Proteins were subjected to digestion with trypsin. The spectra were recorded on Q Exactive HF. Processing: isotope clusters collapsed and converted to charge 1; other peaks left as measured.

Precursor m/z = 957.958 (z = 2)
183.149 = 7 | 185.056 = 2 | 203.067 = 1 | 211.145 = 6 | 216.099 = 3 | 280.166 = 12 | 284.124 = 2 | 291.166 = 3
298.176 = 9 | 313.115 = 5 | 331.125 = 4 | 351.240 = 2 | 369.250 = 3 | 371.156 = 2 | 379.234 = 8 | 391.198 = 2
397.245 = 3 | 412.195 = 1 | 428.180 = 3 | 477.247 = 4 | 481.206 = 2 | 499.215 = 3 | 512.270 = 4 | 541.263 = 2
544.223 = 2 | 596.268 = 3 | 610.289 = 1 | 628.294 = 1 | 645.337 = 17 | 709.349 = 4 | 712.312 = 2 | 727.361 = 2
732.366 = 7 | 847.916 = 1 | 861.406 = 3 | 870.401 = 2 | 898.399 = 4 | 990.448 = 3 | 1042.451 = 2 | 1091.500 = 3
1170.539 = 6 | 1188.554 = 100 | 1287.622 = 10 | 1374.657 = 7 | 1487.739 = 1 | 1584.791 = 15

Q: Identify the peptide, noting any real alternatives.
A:
  DSQPLSVPTEESPAWGSK, confident

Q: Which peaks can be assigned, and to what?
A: 183.149 is int(PL-CO), 185.056 is b2-H2O, 203.067 is b2, 211.145 is int(PL), 216.099 is int(SQ), 280.166 is int(PLS-H2O), 291.166 is y3, 298.176 is int(PLS), 313.115 is b3-H2O, 331.125 is b3, 397.245 is int(PLSV), 412.195 is int(PAWG), 428.180 is b4, 477.247 is y4, 541.263 is b5, 544.223 is int(PTEES), 610.289 is b6-H2O, 628.294 is b6, 645.337 is y6, 709.349 is b7-H2O, 727.361 is b7, 732.366 is y7, 847.916 is y16-H2O++, 861.406 is y8, 990.448 is y9, 1091.500 is y10, 1170.539 is y11-H2O, 1188.554 is y11, 1287.622 is y12, 1374.657 is y13, 1487.739 is y14, 1584.791 is y15

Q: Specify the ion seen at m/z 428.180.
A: The peak at m/z 428.180 is b4: the first 4 residues (DSQP), charge 1+.

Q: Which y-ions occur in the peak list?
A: y3, y4, y6, y7, y8, y9, y10, y11, y12, y13, y14 and y15.

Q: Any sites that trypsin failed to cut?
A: No site was missed.

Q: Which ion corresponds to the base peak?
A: You are looking at y11 at m/z 1188.554, which corresponds to the last 11 residues (PTEESPAWGSK), charge 1+.